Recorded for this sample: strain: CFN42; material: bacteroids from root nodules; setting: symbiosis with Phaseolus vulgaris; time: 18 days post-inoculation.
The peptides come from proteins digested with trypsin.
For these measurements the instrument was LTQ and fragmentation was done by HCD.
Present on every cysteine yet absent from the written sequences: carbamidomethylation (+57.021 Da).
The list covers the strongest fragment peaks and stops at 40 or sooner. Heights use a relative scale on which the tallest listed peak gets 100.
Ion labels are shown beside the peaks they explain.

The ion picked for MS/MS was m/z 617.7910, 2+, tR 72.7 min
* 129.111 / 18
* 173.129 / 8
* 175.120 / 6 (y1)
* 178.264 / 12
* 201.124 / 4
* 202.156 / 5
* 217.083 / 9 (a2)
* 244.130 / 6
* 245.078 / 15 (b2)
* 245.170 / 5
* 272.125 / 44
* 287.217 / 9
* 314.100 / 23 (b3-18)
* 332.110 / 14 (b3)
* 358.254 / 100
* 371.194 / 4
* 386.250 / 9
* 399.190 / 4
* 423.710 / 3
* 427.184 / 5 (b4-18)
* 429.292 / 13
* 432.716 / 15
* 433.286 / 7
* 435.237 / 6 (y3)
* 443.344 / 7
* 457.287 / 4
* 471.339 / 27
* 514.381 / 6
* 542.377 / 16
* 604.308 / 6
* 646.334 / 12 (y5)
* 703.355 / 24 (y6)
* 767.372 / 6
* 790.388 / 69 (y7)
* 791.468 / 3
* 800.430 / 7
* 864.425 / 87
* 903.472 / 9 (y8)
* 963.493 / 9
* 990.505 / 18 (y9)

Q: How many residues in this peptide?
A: Its length is 11 residues.

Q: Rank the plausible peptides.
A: DESISGPNPYR
Confidence: 0.99
Looks chimeric with: DGVVPYTAQER/2 at m/z 617.81, with 272.125 [b3]; 371.194 [b4]; 604.308 [y5]; 767.372 [y6]; 864.425 [y7]; 963.493 [y8]